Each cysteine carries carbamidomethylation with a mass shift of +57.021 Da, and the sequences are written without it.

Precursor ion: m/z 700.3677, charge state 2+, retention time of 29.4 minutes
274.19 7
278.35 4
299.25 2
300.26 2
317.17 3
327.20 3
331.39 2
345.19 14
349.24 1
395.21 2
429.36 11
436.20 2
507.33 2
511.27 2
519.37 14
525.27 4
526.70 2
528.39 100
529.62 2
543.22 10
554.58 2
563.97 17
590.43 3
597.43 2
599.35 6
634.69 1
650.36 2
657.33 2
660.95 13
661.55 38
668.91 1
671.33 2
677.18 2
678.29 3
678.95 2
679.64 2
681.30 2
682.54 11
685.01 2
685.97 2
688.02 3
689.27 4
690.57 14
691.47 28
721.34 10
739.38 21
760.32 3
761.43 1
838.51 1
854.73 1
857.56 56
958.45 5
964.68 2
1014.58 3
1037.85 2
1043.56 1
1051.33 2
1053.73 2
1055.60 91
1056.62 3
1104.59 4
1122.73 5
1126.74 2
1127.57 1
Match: SDAAPTPVPQSAPR[Label:13C(6)] (99%)
Formula: C53[13C]6H96N18O21 | Calculated monoisotopic mass: 1398.7199 Da | Bond coverage: 9 of 13 | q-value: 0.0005 | From protein: Eukaryotic translation initiation factor 2A (Eif2a, Q8BJW6) | Residues: 503-516 | Protein's organism: Mus musculus | Residues the ladder does not order: S1-D2, P9-Q10, S11-A12, P13-R14
Fragment annotation: 274.19: b3, 278.35: y2, 317.17: a4, 327.20: b4-H2O, 345.19: b4, 429.36: y8(2+), 436.20: y4, 519.37: y10-H2O(2+), 525.27: b6-H2O, 528.39: y10(2+), 543.22: b6, 563.97: y11(2+), 599.35: y12(2+), 661.55: y6, 691.47: prec-H2O(2+), 721.34: b8-H2O, 739.38: b8, 760.32: y7, 761.43: y7 iso1, 857.56: y8, 958.45: y9, 1055.60: y10, 1056.62: y10 iso1, 1104.59: b12-H2O, 1122.73: b12

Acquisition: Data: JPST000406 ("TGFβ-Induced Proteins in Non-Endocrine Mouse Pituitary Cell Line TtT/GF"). Organism of origin: Mus musculus. Sample details: strain: TtT/GF; material: cultured cells; silac mix: vehicle (light) and TGFβ (heavy); fraction: fraction 7. Proteolytic enzyme: trypsin. Instrument for these spectra: LTQ Orbitrap. MS2 resolution: low (0.5 m/z tolerance).